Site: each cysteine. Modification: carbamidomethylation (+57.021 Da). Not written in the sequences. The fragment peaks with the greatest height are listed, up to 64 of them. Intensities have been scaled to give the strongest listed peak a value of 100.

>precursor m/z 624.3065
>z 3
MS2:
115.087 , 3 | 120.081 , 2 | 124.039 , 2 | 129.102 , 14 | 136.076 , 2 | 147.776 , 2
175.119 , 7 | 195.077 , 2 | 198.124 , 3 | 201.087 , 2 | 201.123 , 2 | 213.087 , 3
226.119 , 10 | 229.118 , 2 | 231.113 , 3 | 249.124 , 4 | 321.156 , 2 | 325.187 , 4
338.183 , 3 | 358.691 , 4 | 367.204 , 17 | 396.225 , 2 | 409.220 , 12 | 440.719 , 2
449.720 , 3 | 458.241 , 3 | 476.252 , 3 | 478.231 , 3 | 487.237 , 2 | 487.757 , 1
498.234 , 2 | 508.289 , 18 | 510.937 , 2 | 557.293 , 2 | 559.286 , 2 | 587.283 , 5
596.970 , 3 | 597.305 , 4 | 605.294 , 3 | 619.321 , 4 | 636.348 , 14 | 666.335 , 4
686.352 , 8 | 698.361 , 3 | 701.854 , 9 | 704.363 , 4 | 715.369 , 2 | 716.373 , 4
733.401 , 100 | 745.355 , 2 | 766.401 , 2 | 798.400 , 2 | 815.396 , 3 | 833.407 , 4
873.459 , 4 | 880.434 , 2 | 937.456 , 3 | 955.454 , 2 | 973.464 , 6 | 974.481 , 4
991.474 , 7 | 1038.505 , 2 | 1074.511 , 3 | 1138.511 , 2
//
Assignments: 175.119 [y(1) +R]; 338.183 [y(2) +Y]; 409.220 [y(3) +A]; 508.289 [y(4) +V]; 636.348 [y(5) +Q]; 733.401 [y(6) +P]; 367.204 [y(6)++]; 880.434 [y(7) +M(ox)]; 440.719 [y(7)++]; 937.456 [y(8) +G]; 1038.505 [y(9) +T]; 476.252 [b(4)]; 605.294 [b(5) +E]; 704.363 [b(6) +V]; 833.407 [b(7) +E]; 991.474 [b(9) +TG]; 1138.511 [b(10) +M(ox)]; 321.156 [y(2)-NH3]; 619.321 [y(5)-NH3]; 716.373 [y(6)-NH3]; 358.691 [y(6)-NH3++]; 873.459 [y(8)-CH4SO]; 458.241 [b(4)-H2O]; 587.283 [b(5)-H2O]; 686.352 [b(6)-H2O]; 815.396 [b(7)-H2O]; 973.464 [b(9)-H2O]; 487.237 [b(9)-H2O++]; 1074.511 [b(10)-CH4SO]; 249.124 [a(2)]; 198.124 [int(PQ-CO)]; 201.087 [int(AE)]; 201.123 [int(EV-CO)]; 226.119 [int(PQ)]; 229.118 [int(EV)]; 325.187 [int(PQV)]; 396.225 [int(PQVA)]; 559.286 [int(PQVAY)]; 120.081 [imm F]; 136.076 [imm Y]; 974.481 [b(9)-H2O M+1]
Putative peptide: EFKAEVETGM(ox)PQVAYR
Probability correct: 99%
Chemical formula: C82H127N21O27S | Theoretical neutral mass: 1869.8931 Da | Bonds covered: 12 of 15 | Observed mass: 1869.898 Da | Residues whose order the peaks leave open: E1-A4

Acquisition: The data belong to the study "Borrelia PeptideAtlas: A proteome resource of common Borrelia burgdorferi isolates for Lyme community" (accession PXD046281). Sample origin: Borreliella burgdorferi. Sample conditions: run type: fraction series; strain: B31-5A4; extract: total proteome, high pH reversed-phase fractionation; fraction: fraction 14.